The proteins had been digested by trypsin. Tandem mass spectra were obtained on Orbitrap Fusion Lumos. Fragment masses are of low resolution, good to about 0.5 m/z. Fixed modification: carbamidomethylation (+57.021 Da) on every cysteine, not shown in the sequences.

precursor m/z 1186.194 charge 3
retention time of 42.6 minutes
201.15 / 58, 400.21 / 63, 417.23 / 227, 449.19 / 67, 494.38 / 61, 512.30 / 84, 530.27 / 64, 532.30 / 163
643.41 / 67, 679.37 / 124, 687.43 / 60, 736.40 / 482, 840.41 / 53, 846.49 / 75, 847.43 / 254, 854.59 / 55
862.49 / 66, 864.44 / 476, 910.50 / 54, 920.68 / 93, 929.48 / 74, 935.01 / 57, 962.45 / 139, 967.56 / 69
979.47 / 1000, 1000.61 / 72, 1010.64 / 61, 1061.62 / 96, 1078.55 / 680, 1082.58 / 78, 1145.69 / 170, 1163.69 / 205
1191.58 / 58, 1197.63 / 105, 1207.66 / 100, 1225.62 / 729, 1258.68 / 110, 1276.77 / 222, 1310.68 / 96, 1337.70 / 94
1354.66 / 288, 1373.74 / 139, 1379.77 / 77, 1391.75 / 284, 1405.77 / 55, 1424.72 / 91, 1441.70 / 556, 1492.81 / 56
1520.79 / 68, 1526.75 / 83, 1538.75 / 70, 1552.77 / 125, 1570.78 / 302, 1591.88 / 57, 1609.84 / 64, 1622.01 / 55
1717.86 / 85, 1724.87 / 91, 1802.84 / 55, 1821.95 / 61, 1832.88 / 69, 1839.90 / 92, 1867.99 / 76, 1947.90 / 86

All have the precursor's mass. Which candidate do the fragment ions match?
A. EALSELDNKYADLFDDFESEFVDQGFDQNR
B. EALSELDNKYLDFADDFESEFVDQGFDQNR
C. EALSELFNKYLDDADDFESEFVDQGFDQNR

B fits best. b and y ions matched: 26 for A, 29 for B and 24 for C.

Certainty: 0.99
Ions assigned:
  201.15 b2
  400.21 y3-NH3
  417.23 y3
  512.30 b5-H2O
  530.27 b5
  532.30 y4
  643.41 b6
  679.37 y5
  736.40 y6
  846.49 y7-H2O
  847.43 y7-NH3
  864.44 y7
  920.68 b16²⁺
  962.45 y8-NH3
  979.47 y8
  1000.61 b9
  1061.62 y9-NH3
  1078.55 y9
  1145.69 b10-H2O
  1163.69 b10
  1197.63 y20²⁺
  1207.66 y10-H2O
  1225.62 y10
  1258.68 b11-H2O
  1276.77 b11
  1337.70 y11-NH3
  1354.66 y11
  1373.74 b12-H2O
  1391.75 b12
  1424.72 y12-NH3
  1441.70 y12
  1520.79 b13-H2O
  1538.75 b13
  1552.77 y13-H2O
  1570.78 y13
  1591.88 b14-H2O
  1609.84 b14
  1717.86 y14
  1724.87 b15
  1821.95 b16-H2O
  1832.88 y15
  1839.90 b16
  1947.90 y16